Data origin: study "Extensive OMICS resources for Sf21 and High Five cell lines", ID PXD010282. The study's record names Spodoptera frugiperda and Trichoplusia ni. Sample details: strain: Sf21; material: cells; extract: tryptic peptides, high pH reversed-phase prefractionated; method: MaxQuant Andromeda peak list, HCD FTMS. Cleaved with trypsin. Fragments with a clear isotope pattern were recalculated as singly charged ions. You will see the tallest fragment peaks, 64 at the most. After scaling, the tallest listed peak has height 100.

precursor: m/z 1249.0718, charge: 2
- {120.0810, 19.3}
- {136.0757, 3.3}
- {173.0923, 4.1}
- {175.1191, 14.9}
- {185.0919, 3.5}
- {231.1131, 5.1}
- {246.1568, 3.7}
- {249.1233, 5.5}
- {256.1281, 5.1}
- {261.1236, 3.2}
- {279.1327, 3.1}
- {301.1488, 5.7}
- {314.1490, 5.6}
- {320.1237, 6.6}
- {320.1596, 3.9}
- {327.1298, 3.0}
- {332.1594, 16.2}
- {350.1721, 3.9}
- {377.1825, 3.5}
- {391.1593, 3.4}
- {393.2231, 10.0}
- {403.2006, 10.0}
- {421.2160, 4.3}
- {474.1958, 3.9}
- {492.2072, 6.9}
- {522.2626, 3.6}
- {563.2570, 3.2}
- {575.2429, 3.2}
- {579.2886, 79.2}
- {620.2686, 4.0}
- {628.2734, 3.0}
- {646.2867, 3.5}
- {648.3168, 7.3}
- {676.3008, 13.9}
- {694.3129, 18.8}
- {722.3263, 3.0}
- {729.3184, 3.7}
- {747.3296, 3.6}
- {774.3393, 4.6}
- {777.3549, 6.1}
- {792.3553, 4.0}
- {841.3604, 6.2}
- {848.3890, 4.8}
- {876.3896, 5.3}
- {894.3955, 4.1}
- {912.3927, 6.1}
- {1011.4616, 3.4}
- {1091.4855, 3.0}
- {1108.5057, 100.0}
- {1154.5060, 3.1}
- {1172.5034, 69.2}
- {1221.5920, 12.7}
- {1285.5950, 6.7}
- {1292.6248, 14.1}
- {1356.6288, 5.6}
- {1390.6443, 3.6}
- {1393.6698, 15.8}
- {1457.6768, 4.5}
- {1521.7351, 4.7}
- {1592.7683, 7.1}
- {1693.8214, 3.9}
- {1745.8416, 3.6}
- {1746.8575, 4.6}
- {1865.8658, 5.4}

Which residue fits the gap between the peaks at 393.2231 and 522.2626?
Difference 129.0395, in line with glutamate (E) (residue mass 129.0426).

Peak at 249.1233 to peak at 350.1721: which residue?
The two peaks differ by 101.0488; this matches threonine (T), residue mass 101.0477.

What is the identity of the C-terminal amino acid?
R, that is, arginine.

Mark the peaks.
120.0810	imm(F)
136.0757	imm(Y)
173.0923	internal TA
175.1191	y1
231.1131	b2-H2O
246.1568	y2
249.1233	b2
261.1236	internal PY
301.1488	internal TAQ
320.1237	internal FGD
320.1596	internal TAF
332.1594	b3-H2O
350.1721	b3
377.1825	internal TAFG
391.1593	internal AFGD
393.2231	y3
403.2006	b4-H2O
421.2160	b4
522.2626	y4
579.2886	y5
676.3008	y6-H2O
694.3129	y6
722.3263	b7-H2O
777.3549	y7-CH4SO
841.3604	b8
848.3890	y8-CH4SO
894.3955	b9-H2O
912.3927	b9
1108.5057	y10-CH4SO
1154.5060	y10-H2O
1172.5034	y10
1221.5920	y11-CH4SO
1285.5950	y11
1292.6248	y12-CH4SO
1356.6288	y12
1393.6698	y13-CH4SO
1457.6768	y13
1521.7351	y14-CH4SO
1592.7683	y15-CH4SO
1693.8214	y16-CH4SO
1865.8658	y18-CH4SO

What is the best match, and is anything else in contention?
FTTAFGDTAQTAIPYAM(ox)N(deam)GEFAR
Confidence in the match: 99%

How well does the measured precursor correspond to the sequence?
m/z (calc) = 1249.0706; error = +0.9 ppm.